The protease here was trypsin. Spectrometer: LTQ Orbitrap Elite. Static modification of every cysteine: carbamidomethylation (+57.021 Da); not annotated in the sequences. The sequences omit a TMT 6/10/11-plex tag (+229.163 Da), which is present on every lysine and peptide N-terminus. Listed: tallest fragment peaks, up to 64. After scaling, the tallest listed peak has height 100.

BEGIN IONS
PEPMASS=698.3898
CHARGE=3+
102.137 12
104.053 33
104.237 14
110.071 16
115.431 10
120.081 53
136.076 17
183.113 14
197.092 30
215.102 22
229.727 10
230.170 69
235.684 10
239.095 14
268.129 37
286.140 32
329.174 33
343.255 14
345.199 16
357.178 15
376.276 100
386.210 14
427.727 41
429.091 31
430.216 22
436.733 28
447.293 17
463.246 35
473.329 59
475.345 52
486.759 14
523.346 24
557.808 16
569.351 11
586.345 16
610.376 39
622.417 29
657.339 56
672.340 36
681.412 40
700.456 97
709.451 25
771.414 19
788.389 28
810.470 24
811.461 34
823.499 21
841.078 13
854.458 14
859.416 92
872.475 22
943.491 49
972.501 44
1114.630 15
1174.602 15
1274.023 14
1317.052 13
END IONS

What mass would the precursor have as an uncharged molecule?
2092.148 Da, where the mass equals 3 times (m/z − 1.00728).

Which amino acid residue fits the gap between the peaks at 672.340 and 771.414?
Here the gap is 99.074, a match for valine (V) with its residue mass of 99.068.

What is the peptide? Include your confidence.
DPTEVTAIGAVEASFK
Probability correct: 99%

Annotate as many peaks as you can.
y1 (376.276), y2 (523.346), y3 (610.376), y4 (681.412), b1 (345.199), b4 (672.340), b5 (771.414), b7 (943.491), b6-H2O (854.458), internal GAVE (357.178), immonium F (120.081), cleaved tag (230.170)

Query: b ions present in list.
b1, b4, b5 and b7.

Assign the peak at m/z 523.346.
Assignment for m/z 523.346: y2, i.e. the last 2 residues (FK), charge 1+.

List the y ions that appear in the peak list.
y1, y2, y3 and y4.

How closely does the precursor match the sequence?
Calculated m/z: 698.3892; error: +0.9 ppm.